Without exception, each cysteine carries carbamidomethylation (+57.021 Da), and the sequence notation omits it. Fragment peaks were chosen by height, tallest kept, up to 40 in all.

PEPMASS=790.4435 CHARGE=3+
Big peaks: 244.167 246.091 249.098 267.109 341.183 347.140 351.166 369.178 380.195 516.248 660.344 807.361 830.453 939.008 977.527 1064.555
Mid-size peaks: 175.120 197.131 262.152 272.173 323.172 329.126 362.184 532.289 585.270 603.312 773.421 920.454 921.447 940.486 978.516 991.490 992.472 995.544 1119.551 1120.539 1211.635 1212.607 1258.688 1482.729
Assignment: EHIIPVVVSHNAQMWQLLVR
Match confidence: 90%
Mods: none; Formula: C108H173N31O27S; Calculated monoisotopic mass: 2368.2838 Da; Precursor mass error: +10.5 ppm; Explained intensity: 20%; Backbone bonds with an ion: 5 of 19; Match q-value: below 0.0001; Protein: Cadherin-16 (CDH16, O75309); Protein positions: 739-758; Measured neutral mass: 2368.309 Da; Residues the ladder does not order: E1-H2, P5-H10, N11-V19
Ions assigned: 175.120 y1, 249.098 b2-H2O, 267.109 b2, 362.184 b3-H2O, 380.195 b3, 939.008 y16(2+), 995.544 y17(2+), 1258.688 y10

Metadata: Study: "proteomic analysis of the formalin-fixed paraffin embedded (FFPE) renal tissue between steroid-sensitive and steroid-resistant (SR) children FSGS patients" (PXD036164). Sample from Homo sapiens. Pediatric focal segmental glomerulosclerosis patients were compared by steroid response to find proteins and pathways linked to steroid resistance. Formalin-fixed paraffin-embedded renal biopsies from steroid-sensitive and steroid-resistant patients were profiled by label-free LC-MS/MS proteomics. Sample conditions: material: kidney biopsy, formalin-fixed paraffin-embedded; clinical group: focal segmental glomerulosclerosis (children). The peptides result from digestion with trypsin. The fragmentation method was HCD, and the measurements were made on Q Exactive HF.